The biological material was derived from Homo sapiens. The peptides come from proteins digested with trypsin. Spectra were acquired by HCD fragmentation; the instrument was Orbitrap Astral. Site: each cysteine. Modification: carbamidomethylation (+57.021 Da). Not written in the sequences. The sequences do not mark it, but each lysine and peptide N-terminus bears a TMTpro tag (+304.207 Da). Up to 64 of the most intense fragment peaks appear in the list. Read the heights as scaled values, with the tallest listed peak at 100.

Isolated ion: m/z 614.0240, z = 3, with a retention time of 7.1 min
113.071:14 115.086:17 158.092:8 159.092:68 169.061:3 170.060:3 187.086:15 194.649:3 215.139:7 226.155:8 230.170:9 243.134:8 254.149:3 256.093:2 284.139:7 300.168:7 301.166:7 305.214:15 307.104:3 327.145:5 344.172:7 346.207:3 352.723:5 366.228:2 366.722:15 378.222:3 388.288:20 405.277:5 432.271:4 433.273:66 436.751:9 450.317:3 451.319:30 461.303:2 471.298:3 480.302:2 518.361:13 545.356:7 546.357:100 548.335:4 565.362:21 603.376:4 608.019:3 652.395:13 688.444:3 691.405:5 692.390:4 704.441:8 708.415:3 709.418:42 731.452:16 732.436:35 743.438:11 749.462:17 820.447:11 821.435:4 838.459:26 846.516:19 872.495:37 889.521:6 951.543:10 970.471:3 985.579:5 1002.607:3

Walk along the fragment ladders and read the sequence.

With a charge of 3+, the precursor at m/z 614.0240 amounts to 1839.050 Da as a neutral molecule.

Reading from the C-terminal end, the y series starts at water plus a proton (19.018):
y1 451.319: +432.301 = K(+304.21)
y2 565.362: +114.043 = N
y3 652.395: +87.033 = S
y4 709.418: +57.023 = G
y5 838.459: +129.041 = E
y6 951.543: +113.084 = L/I
Beyond the last y ion, up to the whole peptide (MH+): 888.51 = residues not identified by this step

b series from the N-terminal end, starting value H+ (1.007):
b1 433.273: +432.266 = Q with the terminal +304.21
b2 546.357: +113.084 = L/I
b3 732.436: +186.079 = W
b4 889.521: +157.085 = R(+0.98)
b5 1002.607: +113.086 = L/I

The matched peptide reads QIWR[+0.9840]IEGSNK and has a calculated mass of 1839.050 Da. Caveat: nothing in these steps tells L from I.

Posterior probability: 90%
Ions assigned:
y1: 451.319
y2: 565.362
y3: 652.395
y4: 709.418
y5: 838.459
y6: 951.543
b1: 433.273
b2: 546.357
b3: 732.436
b4: 889.521
b5: 1002.607
y2-NH3: 548.335
y4-H2O: 691.405
y4-NH3: 692.390
y4-H2O²⁺: 346.207
y5-H2O: 820.447
y5-NH3: 821.435
b4-NH3: 872.495
b4-NH3²⁺: 436.751
b5-NH3: 985.579
a1: 405.277
a2: 518.361
a3: 704.441
precursor-H2O³⁺: 608.019
internal IE-CO: 215.139
internal IE: 243.134
internal IW: 300.168
internal WR[+0.9840]: 344.172
Imm-W: 159.092
cleaved tag: 305.214